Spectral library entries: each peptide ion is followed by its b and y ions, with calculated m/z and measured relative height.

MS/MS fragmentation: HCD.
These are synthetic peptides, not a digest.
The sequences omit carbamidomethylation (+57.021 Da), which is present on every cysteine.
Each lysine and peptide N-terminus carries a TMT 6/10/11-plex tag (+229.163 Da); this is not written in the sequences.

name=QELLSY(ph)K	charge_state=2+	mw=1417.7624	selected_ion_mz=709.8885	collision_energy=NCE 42
m/z (Th) | norm. int. | Ion
----- | ----- | -----
358.229 | 619 | b1
376.276 | 480 | y1
487.271 | 999 | b2
531.278 | 30 | y6^2
600.355 | 599 | b3
619.305 | 150 | y2
706.337 | 360 | y3
713.440 | 360 | b4
800.472 | 160 | b5
819.422 | 210 | y4
932.506 | 110 | y5
1061.548 | 70 | y6

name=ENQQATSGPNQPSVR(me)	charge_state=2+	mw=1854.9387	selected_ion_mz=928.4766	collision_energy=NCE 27
m/z (Th) | norm. int. | Ion
----- | ----- | -----
189.135 | 839 | y1
359.213 | 759 | b1
472.288 | 959 | y4
473.256 | 240 | b2
601.314 | 519 | b3
729.373 | 410 | b4
800.410 | 569 | b5
811.442 | 340 | y7
868.464 | 849 | y8
901.458 | 759 | b6
955.496 | 619 | y9
988.490 | 779 | b7
1045.511 | 320 | b8
1056.543 | 799 | y10
1127.580 | 679 | y11
1255.639 | 240 | y12
1256.607 | 270 | b10
1384.665 | 999 | b11
1497.740 | 420 | y14
1667.819 | 420 | b14

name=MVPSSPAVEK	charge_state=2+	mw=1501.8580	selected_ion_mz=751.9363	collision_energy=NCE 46
m/z (Th) | norm. int. | Ion
----- | ----- | -----
361.211 | 999 | b1
376.276 | 210 | y1
460.279 | 290 | b2
505.318 | 160 | y2
604.387 | 80 | y3
644.364 | 30 | b4
675.424 | 40 | y4
731.396 | 30 | b5
772.477 | 110 | y5
859.509 | 20 | y6
946.541 | 20 | y7
1043.593 | 40 | y8

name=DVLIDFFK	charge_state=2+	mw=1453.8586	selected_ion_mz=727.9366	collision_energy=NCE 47
m/z (Th) | norm. int. | Ion
----- | ----- | -----
345.197 | 999 | b1
376.276 | 200 | y1
444.266 | 440 | b2
523.344 | 70 | y2
557.350 | 240 | b3
670.413 | 110 | y3
785.461 | 160 | b5
898.524 | 10 | y5
932.529 | 10 | b6

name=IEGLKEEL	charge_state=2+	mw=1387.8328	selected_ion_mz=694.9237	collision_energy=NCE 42
m/z (Th) | norm. int. | Ion
----- | ----- | -----
132.102 | 40 | y1
343.254 | 999 | b1
472.297 | 909 | b2
500.334 | 230 | b5^2
523.800 | 90 | y7^2
529.318 | 739 | b3
564.855 | 380 | b6^2
629.376 | 370 | b7^2
642.402 | 619 | b4
747.445 | 480 | y4
860.529 | 110 | y5
917.551 | 559 | y6
1046.593 | 599 | y7

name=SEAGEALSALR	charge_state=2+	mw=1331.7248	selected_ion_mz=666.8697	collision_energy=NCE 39
m/z (Th) | norm. int. | Ion
----- | ----- | -----
175.119 | 999 | y1
288.203 | 80 | y2
317.202 | 240 | b1
359.240 | 70 | y3
446.245 | 370 | b2
517.282 | 180 | b3
559.356 | 70 | y5
574.303 | 160 | b4
630.393 | 340 | y6
703.346 | 699 | b5
759.436 | 30 | y7
774.383 | 739 | b6
816.457 | 150 | y8
887.467 | 519 | b7
974.499 | 220 | b8
1016.537 | 140 | y10
1045.536 | 140 | b9
1158.620 | 170 | b10

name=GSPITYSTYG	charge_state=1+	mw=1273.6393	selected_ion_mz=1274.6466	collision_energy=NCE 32
m/z (Th) | norm. int. | Ion
----- | ----- | -----
287.192 | 130 | b1
374.224 | 619 | b2
584.361 | 839 | b4
685.408 | 999 | b5
848.472 | 500 | b6
935.504 | 639 | b7
1036.551 | 290 | b8
1199.615 | 160 | b9

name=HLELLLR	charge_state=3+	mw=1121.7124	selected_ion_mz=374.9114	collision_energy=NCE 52
m/z (Th) | norm. int. | Ion
----- | ----- | -----
175.119 | 819 | y1
184.118 | 140 | b1^2
288.203 | 180 | y2
367.229 | 999 | b1
401.287 | 110 | y3
480.313 | 70 | b2
514.371 | 40 | y4
609.356 | 30 | b3

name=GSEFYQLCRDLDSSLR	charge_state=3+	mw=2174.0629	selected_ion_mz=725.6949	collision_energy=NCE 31
m/z (Th) | norm. int. | Ion
----- | ----- | -----
175.119 | 290 | y1
288.203 | 30 | y2
374.224 | 10 | b2
375.235 | 20 | y3
462.267 | 699 | y4
481.257 | 30 | y8^2
503.266 | 100 | b3
577.294 | 30 | y5
650.335 | 220 | b4
685.840 | 30 | b9^2
690.378 | 180 | y6
743.353 | 190 | b10^2
799.895 | 50 | b11^2
805.405 | 100 | y7
813.398 | 130 | b5
836.909 | 90 | y13^2
857.409 | 999 | b12^2
900.925 | 80 | b13^2
941.457 | 120 | b6
944.441 | 260 | b14^2
944.947 | 190 | y15^2
1000.983 | 150 | b15^2
1054.541 | 40 | b7

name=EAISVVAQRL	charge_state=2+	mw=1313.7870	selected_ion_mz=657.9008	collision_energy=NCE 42
m/z (Th) | norm. int. | Ion
----- | ----- | -----
132.102 | 48 | y1
288.203 | 119 | y2
359.213 | 785 | b1
416.262 | 71 | y3
430.250 | 666 | b2
487.299 | 119 | y4
543.334 | 476 | b3
586.367 | 119 | y5
592.353 | 143 | b9^2
630.366 | 999 | b4
685.436 | 71 | y6
729.434 | 856 | b5
772.468 | 380 | y7
828.503 | 500 | b6
885.552 | 119 | y8
899.540 | 238 | b7
956.589 | 380 | y9
1027.599 | 71 | b8

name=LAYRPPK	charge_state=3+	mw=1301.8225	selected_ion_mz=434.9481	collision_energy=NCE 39
m/z (Th) | norm. int. | Ion
----- | ----- | -----
237.168 | 150 | y2^2
285.694 | 350 | y3^2
343.254 | 430 | b1
363.745 | 40 | y4^2
367.232 | 529 | b4^2
376.276 | 949 | y1
414.291 | 849 | b2
415.758 | 40 | b5^2
445.276 | 60 | y5^2
473.328 | 999 | y2
480.795 | 230 | y6^2
570.381 | 749 | y3
577.355 | 370 | b3
733.456 | 20 | b4
960.583 | 30 | y6